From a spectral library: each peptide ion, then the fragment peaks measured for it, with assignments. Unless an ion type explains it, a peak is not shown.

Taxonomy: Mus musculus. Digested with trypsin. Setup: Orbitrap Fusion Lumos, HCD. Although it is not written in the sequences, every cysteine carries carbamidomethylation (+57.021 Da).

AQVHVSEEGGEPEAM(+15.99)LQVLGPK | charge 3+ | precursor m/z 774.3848
110.071[439] = imm(H), 199.108[334] = int. EP-CO
227.103[614] = int. EP, 298.139[252] = int. PEA
301.187[488] = y3, 356.145[275] = int. EPE
414.272[267] = y4, 436.230[431] = b4
507.305[204] = a5, 513.339[213] = y5
535.299[609] = b5, 567.829[203] = y11-CH4SO(2+)
599.828[794] = y11(2+), 641.398[289] = y6
754.480[319] = y7, 837.515[230] = y8-CH4SO
880.416[223] = b8, 908.556[393] = y9-CH4SO
972.554[473] = y9, 994.461[386] = b10
1095.503[205] = a11, 1101.597[220] = y10
1123.501[999] = b11, 1134.652[335] = y11-CH4SO
1198.649[312] = y11
Confidence in the match: 99%